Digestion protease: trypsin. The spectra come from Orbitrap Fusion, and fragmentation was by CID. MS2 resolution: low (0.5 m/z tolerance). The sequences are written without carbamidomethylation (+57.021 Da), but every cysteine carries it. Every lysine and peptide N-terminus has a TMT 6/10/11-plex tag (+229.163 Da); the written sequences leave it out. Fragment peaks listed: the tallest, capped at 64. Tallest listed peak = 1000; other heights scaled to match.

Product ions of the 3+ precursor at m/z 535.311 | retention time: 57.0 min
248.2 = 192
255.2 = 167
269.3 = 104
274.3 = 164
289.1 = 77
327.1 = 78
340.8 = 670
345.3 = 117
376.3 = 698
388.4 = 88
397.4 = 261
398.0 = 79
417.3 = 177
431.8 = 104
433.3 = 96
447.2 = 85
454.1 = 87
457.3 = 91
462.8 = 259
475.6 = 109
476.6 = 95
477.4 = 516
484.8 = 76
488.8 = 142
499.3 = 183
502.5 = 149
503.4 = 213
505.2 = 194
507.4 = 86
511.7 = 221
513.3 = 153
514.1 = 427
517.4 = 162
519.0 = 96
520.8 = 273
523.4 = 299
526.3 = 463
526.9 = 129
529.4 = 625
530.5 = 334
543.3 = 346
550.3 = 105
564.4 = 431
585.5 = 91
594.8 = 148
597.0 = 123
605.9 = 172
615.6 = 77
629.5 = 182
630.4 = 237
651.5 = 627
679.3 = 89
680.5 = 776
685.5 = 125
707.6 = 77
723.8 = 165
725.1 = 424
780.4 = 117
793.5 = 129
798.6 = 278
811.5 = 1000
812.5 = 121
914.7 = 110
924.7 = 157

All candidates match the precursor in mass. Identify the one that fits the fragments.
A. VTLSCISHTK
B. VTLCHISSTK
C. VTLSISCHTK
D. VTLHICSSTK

Option D: VTLHICSSTK. Matched b and y ions stand at 5 for A, 6 for B, 5 for C and 13 for D.

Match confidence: very high, 99%
Assigned peaks: b4++ = 340.8 | y1 = 376.3 | b5-H2O++ = 388.4 | b5++ or y5-H2O++ = 397.4 | y6++ = 462.8 | y2 = 477.4 | b7++ = 520.8 | prec-H2O+++ = 529.4 | b3 = 543.3 | y3 = 564.4 | b9-H2O++ = 605.9 | y4 = 651.5 | b4 = 680.5 | b5 or y5-H2O = 793.5 | y5 = 811.5 | y5 iso1 = 812.5 | y6 = 924.7